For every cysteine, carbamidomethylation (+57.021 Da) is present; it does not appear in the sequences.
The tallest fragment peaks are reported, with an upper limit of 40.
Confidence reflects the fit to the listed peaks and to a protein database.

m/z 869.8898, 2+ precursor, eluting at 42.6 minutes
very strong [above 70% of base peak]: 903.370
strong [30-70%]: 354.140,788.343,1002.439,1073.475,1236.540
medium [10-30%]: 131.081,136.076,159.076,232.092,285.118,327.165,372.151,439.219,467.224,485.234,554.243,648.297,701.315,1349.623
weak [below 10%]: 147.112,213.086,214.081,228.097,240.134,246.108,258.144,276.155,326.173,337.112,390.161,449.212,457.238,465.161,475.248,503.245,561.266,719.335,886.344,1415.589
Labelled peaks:
y1: 147.112
y2: 276.155
y3: 439.219
y4: 554.243
y5: 701.315
y6: 788.343
y7: 903.370
y8: 1002.439
y9: 1073.475
y10: 1236.540
y11: 1349.623
b2: 159.076
b3: 246.108
b5: 390.161
b6: 503.245
y2-H2O: 258.144
y7-NH3: 886.344
b3-H2O: 228.097
b4-H2O: 285.118
b5-H2O: 372.151
b6-H2O: 485.234
b7-H2O: 648.297
b8-H2O: 719.335
a2: 131.081
a6: 475.248
int. SGS-H2O: 214.081
int. SGS: 232.092
int. N[Deamidated]SFD: 465.161
imm. Y: 136.076
Interpretation: SASGSLYAVN[Deamidated]SFDYEK
Match confidence: 99%
Modified residues: deamidation on N10 | Monoisotopic mass: 1737.7734 Da | Mass error: -4.8 ppm | Explained intensity: 83% | Bonds covered: 13 of 15 | Protein match: Protocadherin alpha-C2 (PCDHAC2, Q9Y5I4) | Observed mass: 1737.765 Da | Stretches of unproven order: S1-A2, G4-S5

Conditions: The sample derives from Homo sapiens. Fragmentation type: HCD.